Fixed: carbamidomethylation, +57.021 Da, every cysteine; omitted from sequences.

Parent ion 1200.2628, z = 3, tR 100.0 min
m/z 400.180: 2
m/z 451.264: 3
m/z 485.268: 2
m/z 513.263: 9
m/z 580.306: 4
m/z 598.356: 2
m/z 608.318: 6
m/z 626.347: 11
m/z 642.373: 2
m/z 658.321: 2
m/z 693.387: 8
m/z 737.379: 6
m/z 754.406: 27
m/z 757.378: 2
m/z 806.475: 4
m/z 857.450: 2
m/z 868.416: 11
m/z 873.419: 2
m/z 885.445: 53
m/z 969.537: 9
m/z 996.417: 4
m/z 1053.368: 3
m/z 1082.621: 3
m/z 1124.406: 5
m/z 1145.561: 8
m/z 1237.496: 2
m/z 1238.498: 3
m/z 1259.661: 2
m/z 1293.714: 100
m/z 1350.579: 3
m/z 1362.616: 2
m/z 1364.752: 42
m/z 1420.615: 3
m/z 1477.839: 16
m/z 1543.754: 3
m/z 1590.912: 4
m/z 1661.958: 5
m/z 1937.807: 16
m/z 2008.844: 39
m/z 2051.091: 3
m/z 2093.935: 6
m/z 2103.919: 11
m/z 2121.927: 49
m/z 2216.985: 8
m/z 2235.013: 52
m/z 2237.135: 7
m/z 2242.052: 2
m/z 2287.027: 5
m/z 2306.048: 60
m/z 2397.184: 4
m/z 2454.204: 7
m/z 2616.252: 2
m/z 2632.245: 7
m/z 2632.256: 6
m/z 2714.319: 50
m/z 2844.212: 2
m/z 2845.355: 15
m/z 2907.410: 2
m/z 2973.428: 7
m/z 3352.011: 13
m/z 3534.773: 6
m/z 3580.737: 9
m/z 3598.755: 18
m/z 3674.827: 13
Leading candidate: NLDGLLQMPYGCGEQNM[Oxidation]ALLAPNIYILEYLR [secure]
Calculated mass: 3597.7670 Da | Explained intensity: 87% | Backbone bonds with an ion: 20 of 30 | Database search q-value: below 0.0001 | Neutral mass: 3597.767 Da
What each peak is: 451.264 (y3); 580.306 (y4); 693.387 (y5); 806.475 (y6); 969.537 (y7); 485.268 (y7++); 1082.621 (y8); 1293.714 (y10); 1364.752 (y11); 1477.839 (y12); 1590.912 (y13); 1661.958 (y14); 2051.091 (y17); 2237.135 (y19); 2397.184 (y20); 2454.204 (y21); 2714.319 (y23); 2845.355 (y24); 2973.428 (y25); 1543.754 (y26++); 400.180 (b4); 513.263 (b5); 626.347 (b6); 754.406 (b7); 885.445 (b8); 1145.561 (b10); 1362.616 (b12); 1937.807 (b17); 2008.844 (b18); 2121.927 (b19); 2235.013 (b20); 2306.048 (b21); 737.379 (b7-NH3); 868.416 (b8-NH3); 2103.919 (b19-H2O); 2216.985 (b20-H2O); 2242.052 (b21-CH4SO); 598.356 (a6); 857.450 (a8); 2093.935 (a19); 3598.755 (precursor)

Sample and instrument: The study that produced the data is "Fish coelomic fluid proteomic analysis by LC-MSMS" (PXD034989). Digestion protease: trypsin. The mass spectrometer was timsTOF Pro.